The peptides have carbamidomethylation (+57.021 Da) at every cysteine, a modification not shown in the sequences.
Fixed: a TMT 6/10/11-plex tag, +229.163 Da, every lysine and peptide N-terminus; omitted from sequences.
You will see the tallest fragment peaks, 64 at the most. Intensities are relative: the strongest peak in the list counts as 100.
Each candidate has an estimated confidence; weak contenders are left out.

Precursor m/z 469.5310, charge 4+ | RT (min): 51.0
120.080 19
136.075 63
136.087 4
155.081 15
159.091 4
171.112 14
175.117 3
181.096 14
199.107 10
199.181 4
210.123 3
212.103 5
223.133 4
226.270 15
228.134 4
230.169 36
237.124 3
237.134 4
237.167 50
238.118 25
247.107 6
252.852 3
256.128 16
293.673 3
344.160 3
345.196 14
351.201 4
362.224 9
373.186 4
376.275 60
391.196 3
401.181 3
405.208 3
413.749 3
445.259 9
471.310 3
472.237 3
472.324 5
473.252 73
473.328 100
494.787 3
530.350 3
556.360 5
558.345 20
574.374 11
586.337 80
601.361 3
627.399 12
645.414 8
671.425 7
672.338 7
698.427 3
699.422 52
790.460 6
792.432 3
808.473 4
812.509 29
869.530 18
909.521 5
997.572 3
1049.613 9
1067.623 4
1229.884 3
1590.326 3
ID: DQLLLGPTYATPK
P(correct): 99%
Modifications: only the fixed ones; Chemical formula: C81[13C]8H145N17[15N]2O24; Monoisotopic mass: 1874.0919 Da; Share of listed intensity explained: 83%; Cleavages seen: 12 of 12; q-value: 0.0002; Source protein: Trifunctional enzyme subunit beta, mitochondrial (HADHB, P55084); Protein positions: 349-361; Neutral mass: 1874.095 Da; Order taken from the database: none
What each peak is:
120.080 19 none
136.075 63 imm. Y
136.087 4 none
155.081 15 internal GP
159.091 4 none
171.112 14 internal LG
175.117 3 none
181.096 14 internal PT-H2O
199.107 10 internal PT
199.181 4 none
210.123 3 none
212.103 5 none
223.133 4 none
226.270 15 none
228.134 4 none
230.169 36 tag ion
237.124 3 none
237.134 4 none
237.167 50 y2²⁺
238.118 25 internal GPT-H2O
247.107 6 none
252.852 3 none
256.128 16 internal GPT
293.673 3 none
344.160 3 none
345.196 14 b1
351.201 4 none
362.224 9 none
373.186 4 none
376.275 60 y1
391.196 3 none
401.181 3 none
405.208 3 none
413.749 3 none
445.259 9 a2
471.310 3 none
472.237 3 none
472.324 5 none
473.252 73 b2
473.328 100 y2
494.787 3 y7-H2O²⁺
530.350 3 none
556.360 5 y3-H2O
558.345 20 a3
574.374 11 y3
586.337 80 b3
601.361 3 none
627.399 12 y4-H2O
645.414 8 y4
671.425 7 a4
672.338 7 none
698.427 3 none
699.422 52 b4
790.460 6 y5-H2O
792.432 3 none
808.473 4 y5
812.509 29 b5
869.530 18 b6
909.521 5 y6
997.572 3 none
1049.613 9 b8-H2O
1067.623 4 b8
1229.884 3 none
1590.326 3 none

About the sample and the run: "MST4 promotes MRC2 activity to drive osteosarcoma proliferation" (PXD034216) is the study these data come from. The origin of the sample is Homo sapiens. Digestion: trypsin. The spectra come from Orbitrap Fusion, and fragmentation was by HCD.